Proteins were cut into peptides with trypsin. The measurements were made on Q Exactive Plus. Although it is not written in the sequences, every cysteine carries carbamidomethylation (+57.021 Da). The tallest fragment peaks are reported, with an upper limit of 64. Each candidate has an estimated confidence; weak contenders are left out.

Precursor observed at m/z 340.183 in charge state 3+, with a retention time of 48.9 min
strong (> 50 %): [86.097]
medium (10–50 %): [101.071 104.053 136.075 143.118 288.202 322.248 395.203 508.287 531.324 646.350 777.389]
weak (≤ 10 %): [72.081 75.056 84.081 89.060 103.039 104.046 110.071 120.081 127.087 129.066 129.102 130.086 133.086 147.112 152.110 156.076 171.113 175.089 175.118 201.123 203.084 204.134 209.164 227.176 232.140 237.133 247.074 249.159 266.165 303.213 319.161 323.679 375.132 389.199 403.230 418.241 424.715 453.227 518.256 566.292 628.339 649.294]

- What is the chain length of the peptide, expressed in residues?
  The peptide has 9 residues.

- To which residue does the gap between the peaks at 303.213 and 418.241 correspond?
  It works out to 115.028, which fits aspartate (D) (residue mass 115.027).

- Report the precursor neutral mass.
  By the relation M = (m/z − 1.00728) × 3, M is 1017.527 Da.

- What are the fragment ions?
  147.112 [y1], 303.213 [y2], 152.110 [y2^2+], 418.241 [y3], 531.324 [y4], 266.165 [y4^2+], 646.350 [y5], 323.679 [y5^2+], 777.389 [y6], 389.199 [y6^2+], 424.715 [y7^2+], 453.227 [y8^2+], 171.113 [b2], 129.102 [y1-18], 130.086 [y1-17], 628.339 [y5-18], 143.118 [a2], 101.071 [int GA-28], 129.066 [int GA], 175.089 [int AM-28], 203.084 [int AM], 247.074 [int MD], 375.132 [int GAMD], 84.081 [imm K-17], 86.097 [imm L/I], 104.053 [imm M]

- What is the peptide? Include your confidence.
  LGAMDLDRK
Certainty: firm, 99%

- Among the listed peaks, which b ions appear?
  b2.

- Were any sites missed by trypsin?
  1 found, after R8.

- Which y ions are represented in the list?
  y1, y2, y3, y4, y5, y6, y7 and y8.